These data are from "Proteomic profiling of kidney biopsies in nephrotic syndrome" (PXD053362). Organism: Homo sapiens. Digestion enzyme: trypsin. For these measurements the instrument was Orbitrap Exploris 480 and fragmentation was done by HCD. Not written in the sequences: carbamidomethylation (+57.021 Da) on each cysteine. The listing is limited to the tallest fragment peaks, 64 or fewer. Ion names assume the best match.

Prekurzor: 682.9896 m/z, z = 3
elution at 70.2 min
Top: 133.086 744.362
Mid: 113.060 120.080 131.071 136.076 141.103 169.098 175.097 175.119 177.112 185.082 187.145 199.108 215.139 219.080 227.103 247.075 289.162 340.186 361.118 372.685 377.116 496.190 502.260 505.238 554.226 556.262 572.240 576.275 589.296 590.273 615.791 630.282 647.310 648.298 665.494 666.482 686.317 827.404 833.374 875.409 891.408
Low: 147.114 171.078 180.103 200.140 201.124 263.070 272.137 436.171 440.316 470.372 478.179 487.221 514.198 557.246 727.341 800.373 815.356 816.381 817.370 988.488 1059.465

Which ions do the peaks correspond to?
y1 +R 175.119 | y2 +N 289.162 | y4 +TD 505.238 | y5 +A 576.275 | y6 +A 647.310 | y7 +P 744.362 | y7++ 372.685 | y8 +M 875.409 | y9 +I 988.488 | b2 +DM[+15.9949] 263.070 | b3 +N 377.116 | b7 833.374 | b9 +PE 1059.465 | y2-NH3 272.137 | y4-H2O 487.221 | y6-NH3 630.282 | y7-NH3 727.341 | y15-NH3++ 827.404 | b6-H2O 686.317 | b7-H2O 815.356 | int LEP 340.186

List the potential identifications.
DM[+15.9949]NLTLEPEIMPAATDNR (prob. 0.95)